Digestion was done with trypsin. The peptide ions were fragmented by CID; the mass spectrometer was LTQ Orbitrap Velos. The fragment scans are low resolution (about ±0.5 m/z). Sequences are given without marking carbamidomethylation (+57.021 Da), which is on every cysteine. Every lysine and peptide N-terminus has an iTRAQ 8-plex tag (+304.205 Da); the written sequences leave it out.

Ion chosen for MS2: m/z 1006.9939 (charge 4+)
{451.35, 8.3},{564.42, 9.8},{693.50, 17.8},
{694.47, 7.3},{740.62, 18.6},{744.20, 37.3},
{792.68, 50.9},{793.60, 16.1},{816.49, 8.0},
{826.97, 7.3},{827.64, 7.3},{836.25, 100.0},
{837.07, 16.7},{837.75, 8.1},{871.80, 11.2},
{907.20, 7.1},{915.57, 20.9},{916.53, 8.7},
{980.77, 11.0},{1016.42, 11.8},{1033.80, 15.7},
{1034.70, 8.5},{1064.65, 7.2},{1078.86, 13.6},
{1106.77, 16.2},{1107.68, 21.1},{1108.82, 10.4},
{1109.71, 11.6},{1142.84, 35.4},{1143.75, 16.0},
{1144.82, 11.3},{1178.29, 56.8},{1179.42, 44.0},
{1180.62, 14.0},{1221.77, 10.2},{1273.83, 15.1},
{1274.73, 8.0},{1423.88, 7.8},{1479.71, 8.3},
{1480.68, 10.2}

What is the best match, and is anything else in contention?
CFGFVTYSNVEEADAAM(ox)AASPHAVDGNTVELK
Estimated confidence: very strong
Other contenders: nothing close

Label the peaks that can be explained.
* 451.35 = y1
* 564.42 = y2
* 693.50 = y3
* 792.68 = y4
* 1064.65 = y7
* 744.20 = y11 2+
* 836.25 = y13 2+
* 871.80 = y14 2+
* 907.20 = y15 2+
* 980.77 = y16 2+
* 1273.83 = y22 2+
* 816.49 = b4
* 915.57 = b5
* 1016.42 = b6
* 1479.71 = b10
* 740.62 = b10 2+
* 1033.80 = b16 2+
* 1142.84 = b18 2+
* 1178.29 = b19 2+
* 1221.77 = b20 2+
* 826.97 = y13-H2O 2+
* 694.47 = y3 isotope
* 793.60 = y4 isotope
* 916.53 = b5 isotope

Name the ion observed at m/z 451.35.
You are looking at y1 at m/z 451.35, which corresponds to the last residue (K), charge 1+.

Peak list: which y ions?
y1, y2, y3, y4, y7, y11, y13, y14, y15, y16 and y22.